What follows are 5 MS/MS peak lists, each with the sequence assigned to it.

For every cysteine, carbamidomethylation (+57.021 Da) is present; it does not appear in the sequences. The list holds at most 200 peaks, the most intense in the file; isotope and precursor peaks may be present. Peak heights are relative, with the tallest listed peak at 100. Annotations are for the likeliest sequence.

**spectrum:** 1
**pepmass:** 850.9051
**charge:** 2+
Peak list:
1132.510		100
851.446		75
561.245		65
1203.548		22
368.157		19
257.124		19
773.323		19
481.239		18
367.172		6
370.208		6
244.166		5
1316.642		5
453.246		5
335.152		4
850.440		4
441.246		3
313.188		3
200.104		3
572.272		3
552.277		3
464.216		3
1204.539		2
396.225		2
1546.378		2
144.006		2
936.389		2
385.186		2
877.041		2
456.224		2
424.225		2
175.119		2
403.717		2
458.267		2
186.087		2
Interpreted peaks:
175.12 → y1
335.15 → y2
561.25 → y4
773.32 → y6
936.39 → y7
1132.51 → y9
1203.55 → y10
1316.64 → y11
200.10 → b2
257.12 → b3
385.19 → b4
367.17 → b4-H2O
368.16 → b4-NH3
481.24 → b5-NH3
552.28 → b6-NH3
186.09 → internal GQ
313.19 → internal QLA
370.21 → internal AGQL
572.27 → internal PVYPD
Best match: QAGQLAPVYPDPECR (confidence 99%)
Precursor mass error: -1.9 ppm; Explained intensity: 73%

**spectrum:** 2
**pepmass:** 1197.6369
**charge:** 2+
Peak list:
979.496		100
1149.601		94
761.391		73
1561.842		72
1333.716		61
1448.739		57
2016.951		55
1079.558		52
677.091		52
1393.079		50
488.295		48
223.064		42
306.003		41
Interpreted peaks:
488.30 → y4
761.39 → y7
979.50 → y9
1149.60 → y11
1333.72 → y13
1448.74 → y14
1561.84 → y15
Best match: LGIADYTVLDALAVAFTGDKANR (confidence 90%)
Precursor mass error: +0.1 ppm; Explained intensity: 63%

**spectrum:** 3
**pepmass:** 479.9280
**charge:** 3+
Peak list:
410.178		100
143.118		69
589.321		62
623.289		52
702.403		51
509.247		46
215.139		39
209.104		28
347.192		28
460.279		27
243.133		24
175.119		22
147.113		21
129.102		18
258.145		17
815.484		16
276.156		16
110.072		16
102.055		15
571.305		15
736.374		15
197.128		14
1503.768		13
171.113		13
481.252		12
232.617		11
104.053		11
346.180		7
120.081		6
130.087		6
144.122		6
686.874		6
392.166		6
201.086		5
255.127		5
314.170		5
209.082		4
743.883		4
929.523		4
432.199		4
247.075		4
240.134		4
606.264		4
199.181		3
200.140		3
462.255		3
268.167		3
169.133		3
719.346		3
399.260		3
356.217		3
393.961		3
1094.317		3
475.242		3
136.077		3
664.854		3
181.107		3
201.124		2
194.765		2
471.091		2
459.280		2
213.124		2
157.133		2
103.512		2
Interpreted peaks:
147.11 → y1
276.16 → y2
347.19 → y3
460.28 → y4
589.32 → y5
702.40 → y6
815.48 → y7
929.52 → y8
209.10 → b2
410.18 → b4
509.25 → b5
255.13 → b5++
623.29 → b6
736.37 → b7
129.10 → y1-H2O
130.09 → y1-NH3
258.15 → y2-H2O
571.31 → y5-H2O
392.17 → b4-H2O
606.26 → b6-NH3
719.35 → b7-NH3
181.11 → a2
481.25 → a5
201.09 → internal AE
215.14 → internal LE-CO
243.13 → internal LE
314.17 → internal ELA
356.22 → internal LLE
102.06 → imm. E
110.07 → imm. H
Best match: HASNVNLLELAEK (confidence 99%)
Precursor mass error: -0.1 ppm; Explained intensity: 73%

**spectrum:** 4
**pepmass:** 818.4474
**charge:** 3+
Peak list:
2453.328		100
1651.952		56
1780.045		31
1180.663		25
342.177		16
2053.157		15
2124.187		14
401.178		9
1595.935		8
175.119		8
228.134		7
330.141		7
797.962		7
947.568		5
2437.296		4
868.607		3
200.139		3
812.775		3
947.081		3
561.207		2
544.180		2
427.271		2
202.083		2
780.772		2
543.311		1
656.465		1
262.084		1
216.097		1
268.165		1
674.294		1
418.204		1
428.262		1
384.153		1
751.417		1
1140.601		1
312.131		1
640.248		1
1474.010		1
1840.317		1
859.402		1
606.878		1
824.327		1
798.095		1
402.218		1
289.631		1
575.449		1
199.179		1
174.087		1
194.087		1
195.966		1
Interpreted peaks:
175.12 → y1
656.47 → y5
868.61 → y7
606.88 → y11++
797.96 → y15++
1651.95 → y16
1780.05 → y17
2053.16 → y19
2124.19 → y20
202.08 → b2
330.14 → b3
401.18 → b4
561.21 → b5
674.29 → b6
859.40 → b8
312.13 → b3-H2O
384.15 → b4-NH3
544.18 → b5-NH3
174.09 → a2
812.78 → prec-NH3+++
2453.33 → prec
216.10 → internal SQ
402.22 → internal CLK
Best match: NSQACLKGPVGESAADVIIVLRR (confidence 90%)
Precursor mass error: -0.7 ppm; Explained intensity: 75%

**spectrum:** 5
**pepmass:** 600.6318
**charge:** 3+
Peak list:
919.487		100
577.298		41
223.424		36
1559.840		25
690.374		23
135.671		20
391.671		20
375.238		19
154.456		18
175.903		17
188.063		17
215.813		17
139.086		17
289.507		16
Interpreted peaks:
375.24 → y3
577.30 → y5
690.37 → y6
919.49 → y9
391.67 → b6++
Best match: HQRDNMVGATLSDSLR (confidence 90%)
Precursor mass error: -0.5 ppm; Explained intensity: 53%

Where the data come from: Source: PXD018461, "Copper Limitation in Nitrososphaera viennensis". The sample comes from Nitrososphaera viennensis EN76. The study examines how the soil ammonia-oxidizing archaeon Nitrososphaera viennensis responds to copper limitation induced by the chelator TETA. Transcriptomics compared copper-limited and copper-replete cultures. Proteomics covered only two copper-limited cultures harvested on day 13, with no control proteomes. Peptides were generated by digestion with trypsin. Acquisition instrument: Q Exactive Plus. Processing: isotope clusters collapsed and converted to charge 1; other peaks left as measured.